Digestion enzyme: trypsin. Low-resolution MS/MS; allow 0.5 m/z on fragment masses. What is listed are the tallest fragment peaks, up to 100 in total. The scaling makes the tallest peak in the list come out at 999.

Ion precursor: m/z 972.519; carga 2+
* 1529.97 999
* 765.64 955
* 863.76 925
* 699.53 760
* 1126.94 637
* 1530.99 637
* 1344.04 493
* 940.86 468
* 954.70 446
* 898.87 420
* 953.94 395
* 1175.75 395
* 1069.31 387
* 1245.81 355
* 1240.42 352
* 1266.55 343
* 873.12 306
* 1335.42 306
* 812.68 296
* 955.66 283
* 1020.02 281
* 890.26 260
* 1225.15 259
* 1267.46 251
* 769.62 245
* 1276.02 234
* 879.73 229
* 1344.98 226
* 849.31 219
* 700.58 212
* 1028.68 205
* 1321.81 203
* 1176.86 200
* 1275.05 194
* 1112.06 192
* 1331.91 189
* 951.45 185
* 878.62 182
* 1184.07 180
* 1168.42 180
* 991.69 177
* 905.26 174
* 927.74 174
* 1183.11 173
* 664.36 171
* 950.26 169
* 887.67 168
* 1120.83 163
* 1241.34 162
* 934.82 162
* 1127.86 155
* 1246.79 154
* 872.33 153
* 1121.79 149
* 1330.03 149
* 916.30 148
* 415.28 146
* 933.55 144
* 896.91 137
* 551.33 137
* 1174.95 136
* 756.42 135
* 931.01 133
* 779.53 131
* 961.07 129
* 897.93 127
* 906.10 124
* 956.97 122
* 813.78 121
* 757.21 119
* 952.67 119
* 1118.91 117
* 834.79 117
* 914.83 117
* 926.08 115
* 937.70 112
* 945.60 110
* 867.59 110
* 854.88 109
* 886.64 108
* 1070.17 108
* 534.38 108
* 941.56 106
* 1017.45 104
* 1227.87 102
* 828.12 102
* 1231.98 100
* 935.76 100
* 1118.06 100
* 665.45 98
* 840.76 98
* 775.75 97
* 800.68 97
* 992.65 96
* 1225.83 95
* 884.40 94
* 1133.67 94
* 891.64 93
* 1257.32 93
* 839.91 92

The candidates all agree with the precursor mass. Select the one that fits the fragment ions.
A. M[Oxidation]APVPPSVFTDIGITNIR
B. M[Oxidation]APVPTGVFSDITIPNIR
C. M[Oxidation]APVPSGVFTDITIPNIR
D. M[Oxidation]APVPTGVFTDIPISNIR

Option D, M[Oxidation]APVPTGVFTDIPISNIR. b and y ion matches: 6 for A, 14 for B, 8 for C and 16 for D.

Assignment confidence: 99%
Annotation:
| m/z | ion |
|---|---|
| 1529.97 | y14 |
| 765.64 | y14 2+ |
| 863.76 | y16 2+ |
| 699.53 | y6 |
| 1530.99 | y14 13C |
| 1175.75 | y10 |
| 1245.81 | b12 |
| 812.68 | y7 |
| 769.62 | b8 |
| 700.58 | y6 13C |
| 1028.68 | y9 |
| 1176.86 | y10 13C |
| 1331.91 | y12 |
| 927.74 | y8 |
| 1246.79 | b12 13C |
| 415.28 | b4 |
| 813.78 | y7 13C |